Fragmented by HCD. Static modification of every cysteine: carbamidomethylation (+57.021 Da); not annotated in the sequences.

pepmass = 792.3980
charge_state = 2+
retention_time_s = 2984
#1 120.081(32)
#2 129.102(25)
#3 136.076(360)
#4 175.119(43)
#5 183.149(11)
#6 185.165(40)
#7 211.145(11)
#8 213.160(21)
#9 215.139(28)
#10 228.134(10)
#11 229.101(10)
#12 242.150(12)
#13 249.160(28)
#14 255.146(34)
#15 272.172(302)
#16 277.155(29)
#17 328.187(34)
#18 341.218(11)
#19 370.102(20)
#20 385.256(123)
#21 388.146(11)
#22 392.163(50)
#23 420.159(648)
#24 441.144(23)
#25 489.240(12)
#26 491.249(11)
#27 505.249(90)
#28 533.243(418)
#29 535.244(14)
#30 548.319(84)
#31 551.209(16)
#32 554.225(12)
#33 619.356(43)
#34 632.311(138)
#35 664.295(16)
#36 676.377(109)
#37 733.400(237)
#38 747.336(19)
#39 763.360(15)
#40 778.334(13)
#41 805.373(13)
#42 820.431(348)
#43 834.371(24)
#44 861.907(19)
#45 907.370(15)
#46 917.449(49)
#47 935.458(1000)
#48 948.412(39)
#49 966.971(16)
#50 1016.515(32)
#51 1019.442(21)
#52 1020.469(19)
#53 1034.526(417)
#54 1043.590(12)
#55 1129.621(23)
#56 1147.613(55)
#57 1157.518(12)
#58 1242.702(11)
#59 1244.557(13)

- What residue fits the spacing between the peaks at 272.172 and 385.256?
  Taking the difference yields 113.084, in agreement with leucine or isoleucine (L/I), residue mass 113.084.

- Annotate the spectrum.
  Y immonium 136.08
y1+ 175.12
internal LP-CO 183.15
internal LV-CO 185.17
internal LP 211.15
internal LV 213.16
internal IY-CO 249.16
y2-NH3+ 255.15
y2+ 272.17
internal IY 277.16
internal LVD 328.19
y3+ 385.26
internal YLVD 491.25
y4+ 548.32
y5+ 619.36
y6+ 676.38
y7+ 733.40
y8+ 820.43
y9-H2O+ 917.45
y9+ 935.46
y10-H2O+ 1016.52
y10+ 1034.53
y11+ 1147.61

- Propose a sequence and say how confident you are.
  - CIYLVDSGGAYLPR [99%]

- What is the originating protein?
  Methylcrotonoyl-CoA carboxylase beta chain, mitochondrial (MCCC2, Q9HCC0), residues 167 to 180.